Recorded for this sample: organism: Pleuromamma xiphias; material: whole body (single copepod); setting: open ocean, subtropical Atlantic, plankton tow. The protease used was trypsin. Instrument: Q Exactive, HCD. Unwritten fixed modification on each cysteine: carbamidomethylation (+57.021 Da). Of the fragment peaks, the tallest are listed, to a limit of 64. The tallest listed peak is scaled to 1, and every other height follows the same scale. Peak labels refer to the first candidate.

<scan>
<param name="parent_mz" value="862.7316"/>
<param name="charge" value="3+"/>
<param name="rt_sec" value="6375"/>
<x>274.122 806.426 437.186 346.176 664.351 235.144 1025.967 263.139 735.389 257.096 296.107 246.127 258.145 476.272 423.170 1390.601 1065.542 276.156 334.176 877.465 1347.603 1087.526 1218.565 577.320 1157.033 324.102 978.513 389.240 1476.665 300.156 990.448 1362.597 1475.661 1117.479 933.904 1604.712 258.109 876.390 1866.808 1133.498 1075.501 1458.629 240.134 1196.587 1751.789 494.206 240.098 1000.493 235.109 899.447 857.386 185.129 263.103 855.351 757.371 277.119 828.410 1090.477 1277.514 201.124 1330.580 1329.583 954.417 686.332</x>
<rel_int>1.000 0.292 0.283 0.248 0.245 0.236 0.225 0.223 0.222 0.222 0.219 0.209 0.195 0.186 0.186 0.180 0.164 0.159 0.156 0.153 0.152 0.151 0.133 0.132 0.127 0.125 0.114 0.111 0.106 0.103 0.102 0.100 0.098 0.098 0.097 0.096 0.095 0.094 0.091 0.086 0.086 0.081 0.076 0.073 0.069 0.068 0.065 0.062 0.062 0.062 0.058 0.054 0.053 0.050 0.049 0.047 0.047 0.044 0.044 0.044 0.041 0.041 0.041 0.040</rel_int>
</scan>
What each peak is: 276.156 = y_2, 389.240 = y_3, 476.272 = y_4, 577.320 = y_5, 664.351 = y_6, 735.389 = y_7, 806.426 = y_8, 877.465 = y_9, 978.513 = y_10, 1196.587 = y_12, 1604.712 = y_15, 1751.789 = y_16, 876.390 = y_16 2+, 1866.808 = y_17, 933.904 = y_17 2+, 990.448 = y_18 2+, 1025.967 = y_19 2+, 1075.501 = y_20 2+, 1157.033 = y_21 2+, 274.122 = b_2, 437.186 = b_3, 1133.498 = b_9, 1390.601 = b_11, 258.145 = y_2-H2O, 246.127 = a_2, 1362.597 = a_11, 185.129 = AL internal, 201.124 = SL internal, 235.109 = DF-CO internal, 235.144 = YV-CO internal, 240.098 = QE-H2O internal, 258.109 = QE internal, 263.103 = DF internal, 263.139 = YV internal, 296.107 = CY-CO internal, 300.156 = ALD internal, 324.102 = CY internal, 334.176 = YVA internal, 423.170 = CYV internal, 494.206 = CYVA internal
Match: LCYVALDFEQEM(ox)ATAAASTSLEK and a sodium ion in place of a proton (+21.982 Da), position not fixed by the fragments - strong, 90%
Observed mass: 2585.173 Da